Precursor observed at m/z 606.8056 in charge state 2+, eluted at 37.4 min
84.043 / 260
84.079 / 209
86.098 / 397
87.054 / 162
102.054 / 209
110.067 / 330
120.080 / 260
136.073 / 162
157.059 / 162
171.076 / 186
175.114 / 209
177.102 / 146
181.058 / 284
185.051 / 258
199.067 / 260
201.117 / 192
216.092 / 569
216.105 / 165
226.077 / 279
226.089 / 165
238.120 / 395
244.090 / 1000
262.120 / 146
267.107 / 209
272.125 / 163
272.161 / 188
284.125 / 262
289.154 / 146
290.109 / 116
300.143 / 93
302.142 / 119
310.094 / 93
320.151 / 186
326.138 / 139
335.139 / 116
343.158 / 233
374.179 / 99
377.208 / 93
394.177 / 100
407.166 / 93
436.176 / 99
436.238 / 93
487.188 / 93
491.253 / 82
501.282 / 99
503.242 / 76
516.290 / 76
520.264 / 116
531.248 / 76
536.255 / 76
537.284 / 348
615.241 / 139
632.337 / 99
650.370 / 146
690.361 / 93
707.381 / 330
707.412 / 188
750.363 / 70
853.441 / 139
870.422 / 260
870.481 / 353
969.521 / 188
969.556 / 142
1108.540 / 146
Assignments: y1 = 175.114, y2 = 289.154, y3 = 436.238, y4 = 537.284, y5 = 650.370, y6 = 707.381, y7 = 870.422, y8 = 969.521, b2 = 244.090, b3 = 343.158, y2-NH3 = 272.125, y4-NH3 = 520.264, y5-H2O = 632.337, y6-NH3 = 690.361, y7-NH3 = 853.441, b2-H2O = 226.077, b3-NH3 = 326.138, a1 = 87.054, a2 = 216.092, internal FN = 262.120, internal GIT = 272.161, immonium E-H2O = 84.043, immonium L/I = 86.098, immonium E = 102.054, immonium F = 120.080, immonium Y = 136.073
Proposed peptide: NEVYGITFNR - 99%
Modified residues: none
Calculated monoisotopic mass: 1211.5935 Da
Error: +2.6 ppm
Cleavages seen: 8 of 9

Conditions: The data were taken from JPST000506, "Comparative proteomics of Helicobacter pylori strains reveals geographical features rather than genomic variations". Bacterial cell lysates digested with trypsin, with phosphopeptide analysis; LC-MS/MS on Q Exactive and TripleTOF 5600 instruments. The digestion used trypsin.